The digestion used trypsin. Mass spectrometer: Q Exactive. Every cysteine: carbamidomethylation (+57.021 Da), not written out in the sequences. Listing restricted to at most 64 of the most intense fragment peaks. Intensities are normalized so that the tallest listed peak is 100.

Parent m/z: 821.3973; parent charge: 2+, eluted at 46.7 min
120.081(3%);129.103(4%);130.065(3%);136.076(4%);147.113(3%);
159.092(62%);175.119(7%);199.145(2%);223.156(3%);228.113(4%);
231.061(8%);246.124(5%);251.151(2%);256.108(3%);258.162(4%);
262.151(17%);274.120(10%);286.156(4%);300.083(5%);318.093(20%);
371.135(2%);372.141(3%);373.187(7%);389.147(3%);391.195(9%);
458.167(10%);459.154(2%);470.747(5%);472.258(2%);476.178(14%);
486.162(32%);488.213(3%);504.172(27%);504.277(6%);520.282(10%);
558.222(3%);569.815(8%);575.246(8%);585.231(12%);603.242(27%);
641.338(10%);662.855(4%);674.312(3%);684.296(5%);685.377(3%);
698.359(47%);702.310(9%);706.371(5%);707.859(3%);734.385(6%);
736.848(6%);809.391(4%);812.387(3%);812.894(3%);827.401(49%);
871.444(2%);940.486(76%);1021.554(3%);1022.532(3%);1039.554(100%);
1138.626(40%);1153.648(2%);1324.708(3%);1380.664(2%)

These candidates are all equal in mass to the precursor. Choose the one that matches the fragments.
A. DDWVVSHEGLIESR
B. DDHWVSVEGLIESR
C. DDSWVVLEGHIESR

C, which is DDSWVVLEGHIESR. b and y ion matches: 10 for A, 7 for B and 21 for C.

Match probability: 0.99
Fragment assignments: 1039.554: y9+ | 940.486: y8+ | 159.092: imm W | 827.401: y7+ | 698.359: y6+ | 1138.626: y10+ | 486.162: b4-H2O+ | 504.172: b4+ | 603.242: b5+ | 318.093: b3+ | 262.151: y2+ | 476.178: a4+ | 585.231: b5-H2O+ | 274.120: int. SW | 520.282: y9++ | 641.338: y5+ | 702.310: b6+ | 391.195: y3+ | 231.061: b2+ | 569.815: y10++ | 575.246: a5+ | 175.119: y1+ | 373.187: y3-H2O+ | 504.277: y4+ | 246.124: int. SW-CO | 706.371: y12++ | 470.747: y8++ | 300.083: b3-H2O+ | 684.296: b6-H2O+ | 662.855: y11++ | 286.156: int. WV | 258.162: int. WV-CO | 809.391: y7-H2O+ | 223.156: int. HI-CO | 1324.708: y11+ | 812.894: parent-H2O++ isotope | 674.312: a6+ | 812.387: parent-H2O++ | 256.108: int. SW-H2O | 1022.532: y9-NH3+ | 389.147: int. DSW | 488.213: int. DSWV | 251.151: int. HI | 199.145: int. VV | 371.135: int. DSW-H2O | 472.258: int. SWVV